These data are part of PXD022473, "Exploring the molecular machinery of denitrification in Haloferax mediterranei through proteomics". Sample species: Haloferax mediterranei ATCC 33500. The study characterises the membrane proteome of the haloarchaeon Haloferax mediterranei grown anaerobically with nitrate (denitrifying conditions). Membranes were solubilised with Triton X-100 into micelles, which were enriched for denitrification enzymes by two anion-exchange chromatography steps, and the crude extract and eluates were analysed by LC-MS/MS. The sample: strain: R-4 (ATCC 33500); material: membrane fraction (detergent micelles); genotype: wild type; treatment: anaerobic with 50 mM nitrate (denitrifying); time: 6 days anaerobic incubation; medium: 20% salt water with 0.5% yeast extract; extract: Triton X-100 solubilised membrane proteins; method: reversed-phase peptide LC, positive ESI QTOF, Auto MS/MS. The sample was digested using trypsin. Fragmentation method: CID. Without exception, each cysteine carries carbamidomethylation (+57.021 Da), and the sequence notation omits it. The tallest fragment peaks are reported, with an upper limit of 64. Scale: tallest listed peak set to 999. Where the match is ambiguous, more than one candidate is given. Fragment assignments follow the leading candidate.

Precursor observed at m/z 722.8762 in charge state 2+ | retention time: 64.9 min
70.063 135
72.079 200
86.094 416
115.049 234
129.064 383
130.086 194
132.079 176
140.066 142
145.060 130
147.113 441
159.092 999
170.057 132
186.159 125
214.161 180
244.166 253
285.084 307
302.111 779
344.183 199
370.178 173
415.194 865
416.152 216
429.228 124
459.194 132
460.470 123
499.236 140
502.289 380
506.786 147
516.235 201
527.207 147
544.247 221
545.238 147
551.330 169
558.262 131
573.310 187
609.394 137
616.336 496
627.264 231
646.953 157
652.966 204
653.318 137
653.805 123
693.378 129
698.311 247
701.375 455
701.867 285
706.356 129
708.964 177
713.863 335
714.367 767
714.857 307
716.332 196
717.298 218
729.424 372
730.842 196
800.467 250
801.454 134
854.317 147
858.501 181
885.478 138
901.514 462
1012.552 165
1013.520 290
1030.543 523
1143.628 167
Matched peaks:
ion	m/z
y1 +K	147.113
y4 +SPK[Carbamyl]	502.289
y5 +N	616.336
y6 +I	729.424
y7 +A	800.467
y8 +T	901.514
y9 +E	1030.543
y10 +I	1143.628
b2 +WD	302.111
b3 +I	415.194
b4 +E	544.247
b6 +TA	716.332
y1-NH3	130.086
y9-H2O	1012.552
y9-NH3	1013.520
b6-H2O	698.311
p-H2O++	713.863
p-NH3++	714.367
IET internal	344.183
Imm-P	70.063
Imm-L/I	86.094
Imm-W	159.092
Best candidate: WDIETAINSPK[Carbamyl]K
Chance of being right: 0.85
Chemical formula: C64H101N17O21
Monoisotopic mass: 1443.7358 Da
Cleavages seen: 8 of 11
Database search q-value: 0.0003
Protein: Nitrous-oxide reductase (nosZ, I3R9L6)
Species: Haloferax mediterranei